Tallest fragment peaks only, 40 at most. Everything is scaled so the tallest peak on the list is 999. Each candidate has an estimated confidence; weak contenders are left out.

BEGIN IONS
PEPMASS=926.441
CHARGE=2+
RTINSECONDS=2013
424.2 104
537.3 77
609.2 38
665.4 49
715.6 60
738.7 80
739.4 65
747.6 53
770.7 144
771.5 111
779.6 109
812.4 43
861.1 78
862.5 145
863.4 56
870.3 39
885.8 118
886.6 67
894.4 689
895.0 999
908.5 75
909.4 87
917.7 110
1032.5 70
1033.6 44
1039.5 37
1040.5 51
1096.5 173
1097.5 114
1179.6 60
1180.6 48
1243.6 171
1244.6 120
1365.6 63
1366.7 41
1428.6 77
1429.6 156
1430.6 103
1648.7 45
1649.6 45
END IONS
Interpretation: MYQGEFGLNM(+15.99)KLGYGK [firm]
Modified residues: oxidation on M10; Molecular formula: C83H126N20O24S2; Theoretical neutral mass: 1850.8695 Da; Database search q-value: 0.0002
Peaks accounted for:
- 1096.5: y10
- 1243.6: y11
- 1429.6: y13
- 1244.6: y11 isotope
- 1097.5: y10 isotope
- 917.7: precursor-H2O²⁺
- 779.6: y14²⁺
- 424.2: y4
- 1430.6: y13 isotope
- 909.4: y8-NH3 or b8-NH3
- 861.1: y15²⁺
- 1428.6: b12
- 537.3: y5
- 715.6: y13²⁺
- 1040.5: b9
- 665.4: y6
- 1649.6: b14 isotope
- 1648.7: b14
- 812.4: y7
- 609.2: b5
- 1039.5: y9

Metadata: Sample details: run type: standard; material: synthetic tryptic peptide pool. The fragmentation method was CID, and the measurements were made on Orbitrap Fusion ETD. Fragment tolerance: 0.5 m/z. These are synthetic peptides, not a digest.